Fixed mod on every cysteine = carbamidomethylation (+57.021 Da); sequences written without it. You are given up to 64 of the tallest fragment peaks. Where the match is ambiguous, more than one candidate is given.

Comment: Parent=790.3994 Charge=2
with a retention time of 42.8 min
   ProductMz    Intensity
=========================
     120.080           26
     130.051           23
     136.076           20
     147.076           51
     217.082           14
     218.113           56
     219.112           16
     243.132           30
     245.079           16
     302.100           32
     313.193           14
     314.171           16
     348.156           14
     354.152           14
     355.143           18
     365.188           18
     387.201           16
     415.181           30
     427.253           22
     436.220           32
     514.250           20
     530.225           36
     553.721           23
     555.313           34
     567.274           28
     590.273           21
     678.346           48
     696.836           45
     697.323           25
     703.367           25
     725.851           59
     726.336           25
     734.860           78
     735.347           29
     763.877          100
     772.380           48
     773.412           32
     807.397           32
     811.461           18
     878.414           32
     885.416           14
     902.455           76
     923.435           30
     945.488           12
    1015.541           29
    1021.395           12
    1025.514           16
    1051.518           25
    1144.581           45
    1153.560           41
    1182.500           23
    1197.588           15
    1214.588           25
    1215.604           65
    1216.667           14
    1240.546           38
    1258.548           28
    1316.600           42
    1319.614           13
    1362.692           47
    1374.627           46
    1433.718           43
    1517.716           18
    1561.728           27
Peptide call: LELAQFAELEAFAQ
P(correct): 90%
Modifications: none
Molecular formula: C73H110N16O23
Calculated mass: 1578.7930 Da
Precursor error: -5.5 ppm
Share of listed intensity explained: 43%
Backbone bonds with an ion: 11 of 13
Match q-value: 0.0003
Observed mass: 1578.784 Da
Cleavage: one end was not made by the enzyme
Order not fixed by the main ion series: L1-E2, L3-A4
Matched peaks: 120.080 = Imm-F | 130.051 = y1-NH3 | 147.076 = y1 | 218.113 = y2 | 219.112 = FA internal | 243.132 = b2 | 314.171 = ELA internal | 348.156 = y3-NH3 | 365.188 = y3 | 427.253 = b4 | 436.220 = y4 | 555.313 = b5 | 678.346 = y6 | 773.412 = b7 | 807.397 = y7 | 878.414 = y8 | 902.455 = b8 | 1015.541 = b9 | 1025.514 = y9 | 1144.581 = b10 | 1153.560 = y10 | 1215.604 = b11 | 1362.692 = b12 | 1433.718 = b13

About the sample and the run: Experimental condition: organism: Physcomitrella patens. Digestion protease: trypsin. MS used: TripleTOF 5600.